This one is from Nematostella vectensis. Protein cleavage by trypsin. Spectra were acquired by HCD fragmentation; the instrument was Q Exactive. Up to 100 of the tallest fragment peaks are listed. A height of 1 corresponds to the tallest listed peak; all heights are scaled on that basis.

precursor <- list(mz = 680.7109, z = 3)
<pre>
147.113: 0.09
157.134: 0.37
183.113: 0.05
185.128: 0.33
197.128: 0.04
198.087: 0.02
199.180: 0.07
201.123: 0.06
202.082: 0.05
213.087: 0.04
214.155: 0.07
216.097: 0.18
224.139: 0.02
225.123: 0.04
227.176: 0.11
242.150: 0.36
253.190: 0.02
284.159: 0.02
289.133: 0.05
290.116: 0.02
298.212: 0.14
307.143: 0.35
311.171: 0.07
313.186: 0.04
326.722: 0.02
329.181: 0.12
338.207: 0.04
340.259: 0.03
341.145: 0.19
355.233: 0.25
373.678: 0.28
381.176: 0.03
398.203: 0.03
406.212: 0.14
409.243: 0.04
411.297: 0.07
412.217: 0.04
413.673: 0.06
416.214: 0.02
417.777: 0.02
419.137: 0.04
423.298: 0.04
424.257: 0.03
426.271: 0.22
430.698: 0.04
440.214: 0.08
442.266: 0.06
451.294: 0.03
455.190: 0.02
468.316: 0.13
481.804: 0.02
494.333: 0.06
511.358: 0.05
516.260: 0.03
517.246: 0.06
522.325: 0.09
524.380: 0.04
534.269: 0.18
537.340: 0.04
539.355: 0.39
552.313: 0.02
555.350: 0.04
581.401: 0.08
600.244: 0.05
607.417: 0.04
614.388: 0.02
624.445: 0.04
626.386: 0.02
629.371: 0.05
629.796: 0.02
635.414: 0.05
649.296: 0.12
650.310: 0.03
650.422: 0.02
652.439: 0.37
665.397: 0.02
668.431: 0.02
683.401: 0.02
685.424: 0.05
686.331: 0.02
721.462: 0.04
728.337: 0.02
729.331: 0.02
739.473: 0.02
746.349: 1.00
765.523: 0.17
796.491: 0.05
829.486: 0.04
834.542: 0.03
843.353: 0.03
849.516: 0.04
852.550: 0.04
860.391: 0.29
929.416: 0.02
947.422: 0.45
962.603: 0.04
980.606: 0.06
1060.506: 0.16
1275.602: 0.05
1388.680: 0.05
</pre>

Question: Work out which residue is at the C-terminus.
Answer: It is lysine (K).

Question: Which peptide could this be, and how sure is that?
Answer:
- AIIQLILSQLSNPDQVC(+57.02)K [very strong]

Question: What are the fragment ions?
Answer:
m/z 147.113: y1
m/z 157.134: a2
m/z 183.113: int(LS-H2O)
m/z 185.128: b2
m/z 198.087: int(SQ-H2O)
m/z 199.180: int(II-CO)
m/z 201.123: int(LS)
m/z 202.082: int(SN)
m/z 213.087: int(PD)
m/z 214.155: int(IQ-CO)
m/z 216.097: int(SQ)
m/z 227.176: int(II)
m/z 242.150: int(IQ)
m/z 289.133: y2-H2O
m/z 290.116: y2-NH3
m/z 298.212: b3
m/z 307.143: y2
m/z 311.171: int(LSQ-H2O)
m/z 329.181: int(LSQ)
m/z 340.259: int(LIL)
m/z 341.145: int(PDQ)
m/z 355.233: int(IIQ)
m/z 373.678: y6^2
m/z 406.212: y3
m/z 409.243: b4-NH3
m/z 412.217: int(LSNP)
m/z 416.214: int(SQLS)
m/z 426.271: b4
m/z 430.698: y7^2
m/z 440.214: int(PDQV)
m/z 442.266: int(ILSQ)
m/z 455.190: int(NPDQ)
m/z 468.316: int(IIQL)
m/z 511.358: a5
m/z 516.260: y4-H2O
m/z 517.246: y4-NH3
m/z 522.325: b5-NH3
m/z 534.269: y4
m/z 539.355: b5
m/z 600.244: int(PDQVC(+57.02))
m/z 624.445: a6
m/z 629.796: y11-NH3^2
m/z 635.414: b6-NH3
m/z 649.296: y5
m/z 652.439: b6
m/z 686.331: y12-NH3^2
m/z 728.337: y6-H2O
m/z 746.349: y6
m/z 765.523: b7
m/z 834.542: b8-H2O
m/z 852.550: b8
m/z 860.391: y7
m/z 929.416: y8-H2O
m/z 947.422: y8
m/z 962.603: b9-H2O
m/z 980.606: b9
m/z 1060.506: y9
m/z 1275.602: y11
m/z 1388.680: y12

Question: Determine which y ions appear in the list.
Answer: y1, y2, y3, y4, y5, y6, y7, y8, y9, y11 and y12.

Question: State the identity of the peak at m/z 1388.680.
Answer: m/z 1388.680 is identified as y12, representing the last 12 residues (LSQLSNPDQVCK), charge 1+.

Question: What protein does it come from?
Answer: Prosaposin (NEMVEDRAFT_v1g248018, A7SXX5), residues 76 to 93.